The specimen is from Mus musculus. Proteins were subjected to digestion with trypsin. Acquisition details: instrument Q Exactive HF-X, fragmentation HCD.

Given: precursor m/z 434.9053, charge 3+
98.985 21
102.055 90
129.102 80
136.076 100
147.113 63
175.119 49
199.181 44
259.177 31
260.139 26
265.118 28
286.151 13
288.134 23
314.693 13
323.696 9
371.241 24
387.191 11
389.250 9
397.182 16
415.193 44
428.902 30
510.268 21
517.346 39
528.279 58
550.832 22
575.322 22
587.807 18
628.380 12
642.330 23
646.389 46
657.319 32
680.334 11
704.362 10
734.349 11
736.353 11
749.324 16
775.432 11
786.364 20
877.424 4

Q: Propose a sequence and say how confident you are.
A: ERELEEIRTK (firm)

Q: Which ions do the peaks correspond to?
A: a1 102.055; y1-18 129.102; y1 147.113; b4 528.279; y5 646.389; b3 415.193; y4 517.346; b5 657.319; y4^2 259.177; precursor-18^3 428.902; int(IRT) 371.241; b4-18 510.268; b6 786.364; b3-18 397.182; y5-18^2 314.693; b2 286.151; y5-18 628.380; y6 775.432; y5^2 323.696

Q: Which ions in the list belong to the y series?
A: y1, y4, y5 and y6.

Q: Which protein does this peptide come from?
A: U4/U6.U5 tri-snRNP-associated protein 1 (Sart1, Q9Z315), residues 362 to 371.

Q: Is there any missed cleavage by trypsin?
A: Missed cleavages: 2; C-terminal to R2 and R8.

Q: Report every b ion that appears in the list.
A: b2, b3, b4, b5 and b6.